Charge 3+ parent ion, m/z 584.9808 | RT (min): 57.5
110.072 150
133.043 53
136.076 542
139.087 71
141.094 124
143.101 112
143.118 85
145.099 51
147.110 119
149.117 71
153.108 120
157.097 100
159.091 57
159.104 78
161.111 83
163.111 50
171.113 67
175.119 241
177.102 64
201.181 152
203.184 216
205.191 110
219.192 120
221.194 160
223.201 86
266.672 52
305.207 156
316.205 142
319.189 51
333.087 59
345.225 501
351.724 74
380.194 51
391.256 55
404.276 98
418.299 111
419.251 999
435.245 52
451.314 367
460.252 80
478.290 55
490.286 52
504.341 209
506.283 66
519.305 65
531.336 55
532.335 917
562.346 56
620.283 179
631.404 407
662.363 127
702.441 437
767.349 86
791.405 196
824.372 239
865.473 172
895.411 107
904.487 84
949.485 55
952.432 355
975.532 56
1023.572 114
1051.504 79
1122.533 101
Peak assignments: b1 = 419.251 | b2 = 532.335 | y3 = 345.225 | b4 = 702.441 | b3 = 631.404 | y9 = 952.432 | y1 = 175.119 | y7 = 824.372 | a2 = 504.341 | y5 = 620.283 | y8 = 895.411 | y11 = 1122.533 | internal VG = 157.097 | y6 = 767.349 | internal VA-28 = 143.118 | y4 = 460.252 | y10 = 1051.504 | internal VA = 171.113 | internal C[Carbamidomethyl]DG = 333.087 | a1 = 391.256 | immonium C(cam) = 133.043
Suggested sequence: [iTRAQ8plex]-NIVAVGAGFC[Carbamidomethyl]DGLR (99%)
Theoretical neutral mass: 1751.9295 Da
Matched intensity: 53%
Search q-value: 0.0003
Precursor neutral mass: 1751.921 Da
Order not fixed by the main ion series: G12-L13

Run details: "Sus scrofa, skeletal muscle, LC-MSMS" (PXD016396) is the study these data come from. The sample was taken from Sus scrofa domesticus. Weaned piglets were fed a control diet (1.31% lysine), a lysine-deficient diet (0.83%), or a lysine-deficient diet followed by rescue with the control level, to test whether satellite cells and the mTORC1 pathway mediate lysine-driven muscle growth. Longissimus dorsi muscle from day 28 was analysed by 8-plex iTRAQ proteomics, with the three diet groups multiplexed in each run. Recorded for this sample: run type: fraction series; strain: Duroc x Landrace x Large White crossbred; material: longissimus dorsi skeletal muscle; multiplexed diets: control (1.31% lysine), lysine deficiency (0.83% lysine), lysine rescue, pooled reference; fraction: 8. Digest: trypsin. Instrument and fragmentation method: Orbitrap Fusion, HCD.